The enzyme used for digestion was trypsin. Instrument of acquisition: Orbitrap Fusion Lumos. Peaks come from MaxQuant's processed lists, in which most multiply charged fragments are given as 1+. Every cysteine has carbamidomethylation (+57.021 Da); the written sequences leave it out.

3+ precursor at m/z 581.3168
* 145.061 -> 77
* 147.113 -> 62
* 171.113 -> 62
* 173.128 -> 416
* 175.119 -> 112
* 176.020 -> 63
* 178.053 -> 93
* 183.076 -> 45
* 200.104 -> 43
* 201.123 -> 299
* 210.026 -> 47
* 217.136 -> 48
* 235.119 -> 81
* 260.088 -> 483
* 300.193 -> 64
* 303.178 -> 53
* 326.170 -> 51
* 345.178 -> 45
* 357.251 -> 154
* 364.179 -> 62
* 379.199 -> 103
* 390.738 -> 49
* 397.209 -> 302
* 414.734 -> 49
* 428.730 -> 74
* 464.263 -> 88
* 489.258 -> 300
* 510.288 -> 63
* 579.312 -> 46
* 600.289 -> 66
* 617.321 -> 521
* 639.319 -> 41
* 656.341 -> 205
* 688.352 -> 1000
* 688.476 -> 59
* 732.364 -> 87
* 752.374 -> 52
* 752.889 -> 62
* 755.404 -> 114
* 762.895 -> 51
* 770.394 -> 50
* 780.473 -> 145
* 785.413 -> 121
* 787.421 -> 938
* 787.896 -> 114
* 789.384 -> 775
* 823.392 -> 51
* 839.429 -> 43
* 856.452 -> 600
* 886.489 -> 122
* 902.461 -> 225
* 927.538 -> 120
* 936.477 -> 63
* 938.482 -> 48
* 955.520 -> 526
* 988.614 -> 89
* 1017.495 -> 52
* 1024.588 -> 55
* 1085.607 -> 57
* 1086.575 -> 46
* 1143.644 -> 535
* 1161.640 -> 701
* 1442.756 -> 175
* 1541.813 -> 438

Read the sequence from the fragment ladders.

Precursor: m/z 581.3168; charge: 3+; neutral mass: 1740.929 Da.

y ions in order from the C-terminus, measured from water plus a proton (19.018):
y1 175.119: +156.101 = R
y2 303.178: +128.059 = Q
y3 489.258: +186.080 = W
y4 617.321: +128.063 = Q
y5 688.352: +71.031 = A
y6 787.421: +99.069 = V
y7 886.489: +99.068 = V
y? 1442.756: +556.267 = a gap of unknown composition
y? 1541.813: +99.057 = V
From: last y ion; to: whole peptide (MH+); difference: 200.12 = a gap that could be L/I + S, or T + V

The b ions, taken from the N-terminus, build up from a proton (1.007):
b2 201.123: +200.116 = a gap that could be L/I + S, or T + V
b3 300.193: +99.070 = V
b? 785.413: +485.220 = a gap of unknown composition
b? 856.452: +71.039 = A
b? 955.520: +99.068 = V

Putting the steps together: (200.116 Da)V(485.220 Da)AVVAQWQR. This is not a full sequence.

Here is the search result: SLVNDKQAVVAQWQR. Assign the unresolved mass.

200.116: SL, 200.116 by calculation
485.220: NDKQ, 485.223 by calculation
Calculated mass 1740.927 Da; observed 1740.929 Da.

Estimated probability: 99%
Annotated peaks: 688.352 y5; 787.421 y6; 856.452 b8; 955.520 b9; 617.321 y4; 1541.813 y13; 173.128 a2; 397.209 b4-NH3; 489.258 y3; 201.123 b2; 656.341 y11-NH3++; 1442.756 y12; 886.489 y7; 785.413 b7; 175.119 y1; 428.730 b8++; 600.289 y4-NH3; 300.193 b3; 171.113 internal AV; 303.178 y2; 762.895 y13-NH3++; 770.394 y6-NH3; 200.104 internal QA; 839.429 b8-NH3